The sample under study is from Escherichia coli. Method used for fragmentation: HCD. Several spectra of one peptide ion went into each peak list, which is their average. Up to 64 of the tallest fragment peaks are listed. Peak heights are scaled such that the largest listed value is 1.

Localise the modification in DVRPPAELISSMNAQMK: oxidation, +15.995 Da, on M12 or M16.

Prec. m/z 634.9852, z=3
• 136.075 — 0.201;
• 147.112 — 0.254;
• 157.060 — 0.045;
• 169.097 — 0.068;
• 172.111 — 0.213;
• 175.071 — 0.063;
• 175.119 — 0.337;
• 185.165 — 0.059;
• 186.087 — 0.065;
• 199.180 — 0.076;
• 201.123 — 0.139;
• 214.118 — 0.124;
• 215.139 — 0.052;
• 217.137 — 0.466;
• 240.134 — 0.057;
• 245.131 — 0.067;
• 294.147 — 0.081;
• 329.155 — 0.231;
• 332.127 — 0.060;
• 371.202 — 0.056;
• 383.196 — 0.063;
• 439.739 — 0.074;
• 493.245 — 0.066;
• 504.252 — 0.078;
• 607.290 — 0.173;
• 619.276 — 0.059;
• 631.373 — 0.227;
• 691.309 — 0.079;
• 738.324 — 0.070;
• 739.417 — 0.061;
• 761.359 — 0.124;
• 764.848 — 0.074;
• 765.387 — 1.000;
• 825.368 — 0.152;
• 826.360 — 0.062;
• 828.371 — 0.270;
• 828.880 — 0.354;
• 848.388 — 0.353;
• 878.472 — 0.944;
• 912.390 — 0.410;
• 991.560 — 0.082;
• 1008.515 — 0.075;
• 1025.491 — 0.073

Localization to M16 is in line with y2 at 294.147, y4 at 493.245 and y5 at 607.290; localization to M12 is not. Site: M16. Peptide: DVRPPAELISSMNAQM(ox)K.

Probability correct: 99%
Peaks accounted for:
147.112,y1
157.060,internal SS-18
169.097,internal PA
175.071,internal SS
186.087,internal NA
201.123,internal IS
294.147,y2
371.202,b3
383.196,b7(2+)
439.739,b8(2+)
493.245,y4
607.290,y5
738.324,y6
761.359,y7-64
765.387,b7
825.368,y7
826.360,y7 iso1
848.388,y8-64
878.472,b8
912.390,y8
991.560,b9